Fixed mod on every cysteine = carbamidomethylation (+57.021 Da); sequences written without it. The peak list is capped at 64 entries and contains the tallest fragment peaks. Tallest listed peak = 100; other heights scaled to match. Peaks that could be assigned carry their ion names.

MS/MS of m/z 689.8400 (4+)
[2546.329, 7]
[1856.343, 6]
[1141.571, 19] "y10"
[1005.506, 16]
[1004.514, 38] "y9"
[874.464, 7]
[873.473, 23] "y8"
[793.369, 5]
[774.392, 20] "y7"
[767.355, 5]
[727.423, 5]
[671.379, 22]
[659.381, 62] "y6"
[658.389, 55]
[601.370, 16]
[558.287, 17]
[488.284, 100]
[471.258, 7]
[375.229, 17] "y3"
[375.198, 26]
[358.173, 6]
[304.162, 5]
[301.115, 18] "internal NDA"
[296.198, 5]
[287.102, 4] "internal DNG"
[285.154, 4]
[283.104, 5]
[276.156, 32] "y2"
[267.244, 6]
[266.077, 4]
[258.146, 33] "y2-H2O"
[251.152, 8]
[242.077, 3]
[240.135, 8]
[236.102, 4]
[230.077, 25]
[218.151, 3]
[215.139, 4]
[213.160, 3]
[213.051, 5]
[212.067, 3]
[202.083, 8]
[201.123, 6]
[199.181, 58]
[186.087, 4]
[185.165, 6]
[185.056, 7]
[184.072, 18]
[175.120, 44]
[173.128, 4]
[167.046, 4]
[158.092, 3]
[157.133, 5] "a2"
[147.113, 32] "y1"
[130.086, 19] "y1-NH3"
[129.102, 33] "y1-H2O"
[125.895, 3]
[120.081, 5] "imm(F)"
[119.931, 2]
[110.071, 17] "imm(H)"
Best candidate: ALAIANFARNDANCIHMVDNGIVEK - 0.90
Error: -8.2 ppm | Bonds covered: 8 of 24 | Neutral mass: 2755.331 Da | Residues the ladder does not order: A1-I15, N20-I22

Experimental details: organism=Homo sapiens. The spectra were recorded with HCD fragmentation.